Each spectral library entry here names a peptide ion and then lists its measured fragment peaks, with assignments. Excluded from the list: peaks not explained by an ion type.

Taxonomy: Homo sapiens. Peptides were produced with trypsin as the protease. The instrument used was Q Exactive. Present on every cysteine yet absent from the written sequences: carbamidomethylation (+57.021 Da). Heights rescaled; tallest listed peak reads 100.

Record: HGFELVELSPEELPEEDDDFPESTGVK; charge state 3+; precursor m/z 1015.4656
120.081	8	imm F
129.102	10	y1-H2O+
147.113	12	y1+
195.088	12	b2+
199.108	12	internal PE-CO
227.102	90	internal PE
314.134	12	internal SPE
356.145	100	internal PEE
404.247	10	y4+
469.227	10	internal PEEL
491.282	27	y5+
584.288	14	b5+
683.349	58	b6+
701.227	17	internal PEEDDD
717.378	81	y7+
773.826	13	y14-H2O++
782.839	69	y14++
812.388	40	b7+
864.442	37	y8+
925.474	51	b8+
994.491	30	b9-H2O+
1012.510	88	b9+
1094.485	12	y10+
1209.543	12	y11+
1367.622	32	b12+
1564.658	57	y14+
Probability correct: 99%

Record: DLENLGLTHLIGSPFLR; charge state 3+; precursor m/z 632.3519
102.055	9	imm E
110.072	11	imm H
120.081	9	imm F
143.118	1	internal LG-CO
171.112	1	internal LG
175.119	11	y1+
187.143	2	internal LT-CO
200.139	4	internal NL-CO
201.123	100	a2+
215.139	2	internal LT
226.082	5	internal EN-H2O
228.135	6	internal NL
229.118	27	b2+
239.114	5	internal TH
243.133	2	internal LE
244.094	7	internal EN
251.150	4	internal HL
285.156	2	internal NLG
339.166	1	internal LEN-H2O
352.198	5	internal LTH
357.176	2	internal LEN
358.161	5	b3+
409.219	2	internal GLTH
472.205	2	b4+
520.307	9	y9++
532.323	6	y4+
570.827	6	y10++
585.286	2	b5+
619.355	5	y5+
646.881	1	y12-H2O++
655.883	18	y12++
676.378	40	y6+
712.419	2	y13++
760.433	2	y14-H2O++
760.930	2	y14-NH3++
769.443	10	y14++
789.461	34	y7+
824.953	2	y15-H2O++
825.463	8	y15-NH3++
833.963	8	y15++
834.466	13	y15++ M+1
902.546	23	y8+
1039.603	10	y9+
1140.657	8	y10+
1310.741	2	y12+
Probability correct: 99%

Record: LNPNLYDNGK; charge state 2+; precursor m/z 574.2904
129.102	79	y1-H2O+
130.087	43	y1-NH3+
136.076	38	imm Y
147.113	73	y1+
200.140	33	a2+
204.135	11	y2+
211.108	29	b2-NH3+
228.134	53	b2+
318.178	33	y3+
325.184	22	b3+
416.178	10	y4-NH3+
433.205	35	y4+
452.213	14	y8-NH3++
460.725	77	y8++
596.270	51	y5+
709.355	45	y6+
806.365	11	y7-NH3+
823.396	44	y7+
920.446	100	y8+
Probability correct: 99%

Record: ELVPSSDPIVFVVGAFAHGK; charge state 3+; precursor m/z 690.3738
102.055	2	a1+
110.072	7	imm H
120.081	32	imm F
129.066	1	internal GA
129.102	2	y1-H2O+
157.097	5	internal VG
167.081	4	internal PS-H2O
169.134	1	internal VP-CO
183.149	7	internal PI-CO
185.092	12	internal PS
197.128	12	internal VP
204.134	7	y2+
211.143	9	internal PI
215.139	87	a2+
219.149	5	internal VF-CO
225.123	18	b2-H2O+
243.134	100	b2+
247.144	5	internal VF
254.113	6	internal PSS-H2O
272.122	3	internal PSS
310.211	9	internal LVP
324.191	4	b3-H2O+
341.191	15	y3+
342.204	9	b3+
387.151	58	internal PSSD
412.230	8	y4+
425.238	2	internal DPIV
457.281	5	internal PIVF
556.348	5	internal PIVFV
559.298	9	y5+
576.639	2	y17+++
597.289	13	internal PSSDPI
630.334	7	y6+
671.389	8	y13++
687.357	41	y7+
763.406	5	y15-H2O++
786.426	34	y8+
864.458	24	y17++
885.492	21	y9+
913.988	2	y18++
1032.562	33	y10+
1131.625	14	y11+
1341.765	22	y13+
Probability correct: 99%

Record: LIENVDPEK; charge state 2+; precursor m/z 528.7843
102.056	4	imm E
129.103	13	y1-H2O+
130.086	5	y1-NH3+
147.113	15	y1+
185.093	8	internal DP-CO
199.108	4	internal PE-CO
199.181	100	a2+
213.088	2	internal DP
215.139	4	internal IE-CO
226.083	4	internal EN-H2O
227.103	11	internal PE
227.176	23	b2+
243.135	3	internal IE
244.094	5	internal EN
258.146	4	y2-H2O+
276.156	5	y2+
325.152	5	internal ENV-H2O
342.131	2	internal DPE
343.162	3	internal ENV
355.197	4	y3-H2O+
357.177	1	internal IEN
373.209	82	y3+
458.188	2	internal ENVD
470.226	3	y4-H2O+
488.235	14	y4+
587.306	5	y5+
701.347	18	y6+
812.379	13	y7-H2O+
830.391	58	y7+
943.474	10	y8+
Probability correct: 99%